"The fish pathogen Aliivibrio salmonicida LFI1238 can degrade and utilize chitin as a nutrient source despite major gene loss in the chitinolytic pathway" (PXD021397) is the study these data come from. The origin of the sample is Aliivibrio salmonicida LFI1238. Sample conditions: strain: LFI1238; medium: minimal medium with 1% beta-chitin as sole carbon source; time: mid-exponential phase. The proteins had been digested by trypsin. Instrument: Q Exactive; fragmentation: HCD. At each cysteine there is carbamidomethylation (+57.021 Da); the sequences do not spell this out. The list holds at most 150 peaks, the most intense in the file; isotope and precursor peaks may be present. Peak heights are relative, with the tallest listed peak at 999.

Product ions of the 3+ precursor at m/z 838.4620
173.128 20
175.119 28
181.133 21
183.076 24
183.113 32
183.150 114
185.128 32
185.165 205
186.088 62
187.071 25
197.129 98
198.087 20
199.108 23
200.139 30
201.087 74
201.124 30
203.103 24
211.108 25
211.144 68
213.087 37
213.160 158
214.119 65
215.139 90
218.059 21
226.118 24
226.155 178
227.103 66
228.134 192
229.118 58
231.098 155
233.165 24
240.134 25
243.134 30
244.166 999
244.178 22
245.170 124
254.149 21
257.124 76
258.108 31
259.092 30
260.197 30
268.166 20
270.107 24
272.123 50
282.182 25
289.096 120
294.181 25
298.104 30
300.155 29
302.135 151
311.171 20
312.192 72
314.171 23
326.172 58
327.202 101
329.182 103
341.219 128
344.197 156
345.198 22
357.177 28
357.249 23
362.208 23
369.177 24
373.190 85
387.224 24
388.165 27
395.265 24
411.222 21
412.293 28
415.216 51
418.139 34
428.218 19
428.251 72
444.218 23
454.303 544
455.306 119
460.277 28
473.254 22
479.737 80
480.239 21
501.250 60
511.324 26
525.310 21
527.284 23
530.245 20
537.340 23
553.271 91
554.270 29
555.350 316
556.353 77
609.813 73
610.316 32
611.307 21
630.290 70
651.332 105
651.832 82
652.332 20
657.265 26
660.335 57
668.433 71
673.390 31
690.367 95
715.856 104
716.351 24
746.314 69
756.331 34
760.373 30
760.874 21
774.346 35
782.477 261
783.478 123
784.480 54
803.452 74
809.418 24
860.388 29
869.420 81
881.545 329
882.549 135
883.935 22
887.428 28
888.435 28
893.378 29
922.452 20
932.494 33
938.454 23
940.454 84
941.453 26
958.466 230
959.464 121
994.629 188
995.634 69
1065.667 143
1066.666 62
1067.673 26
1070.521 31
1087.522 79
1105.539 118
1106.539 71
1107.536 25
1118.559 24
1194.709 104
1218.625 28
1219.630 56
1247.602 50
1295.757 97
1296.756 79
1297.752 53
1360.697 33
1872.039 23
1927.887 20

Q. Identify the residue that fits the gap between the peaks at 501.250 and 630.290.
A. It works out to 129.040, which fits glutamate (E) (residue mass 129.043).

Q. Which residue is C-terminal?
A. K, that is, lysine.

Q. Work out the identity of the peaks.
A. 173.128 internal SL-CO; 183.076 internal AE-H2O; 183.113 internal SL-H2O; 183.150 internal PI-CO; 185.128 internal LA; 185.165 a2; 187.071 internal EG; 197.129 internal LT-H2O; 199.108 internal TP; 200.139 internal NI-CO; 201.087 internal AE; 201.124 internal SL; 203.103 internal TE-CO; 211.144 internal PI; 213.087 internal TE-H2O; 213.160 b2; 214.119 internal VN; 215.139 internal LT; 218.059 internal CG; 226.155 y2-H2O; 228.134 internal NI; 231.098 internal TE; 244.166 y2; 245.170 y2 13C; 258.108 internal GAE; 289.096 internal CGA; 294.181 internal ITP-H2O; 302.135 internal TEA; 311.171 internal NIT-H2O; 312.192 internal ITP; 314.171 internal EAI; 327.202 internal IVN; 329.182 internal NIT; 344.197 internal FLT-H2O; 345.198 internal FLT-H2O 13C; 357.249 y3; 362.208 internal FLT; 373.190 b3; 415.216 internal LTEA; 418.139 internal CGAE; 428.251 internal VNIT; 454.303 y4; 455.306 y4 13C; 473.254 a5; 501.250 b5; 537.340 y5-H2O; 555.350 y5; 556.353 y5 13C; 630.290 b6; 668.433 y6; 756.331 b8-H2O; 774.346 b8; 782.477 y7; 783.478 y7 13C; 784.480 y7 13C2; 869.420 b9-H2O; 881.545 y8; 882.549 y8 13C; 887.428 b9; 888.435 b9 13C; 940.454 b10-H2O; 941.453 b10-H2O 13C; 958.466 b10; 959.464 b10 13C; 994.629 y9; 995.634 y9 13C; 1065.667 y10; 1066.666 y10 13C; 1067.673 y10 13C2; 1087.522 b11-H2O; 1105.539 b11; 1106.539 b11 13C; 1107.536 b11 13C2; 1194.709 y11; 1218.625 b12; 1295.757 y12; 1296.756 y12 13C; 1297.752 y12 13C2

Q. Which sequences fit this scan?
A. {"VLCGAEGSLAFLTEAIVNITPIPK": "99%"}

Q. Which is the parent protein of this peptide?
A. D-2-hydroxyglutarate dehydrogenase (VSAL_I2062, B6EHT4), residues 253 to 276.

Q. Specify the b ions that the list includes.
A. b2, b3, b5, b6, b8, b9, b10, b11 and b12.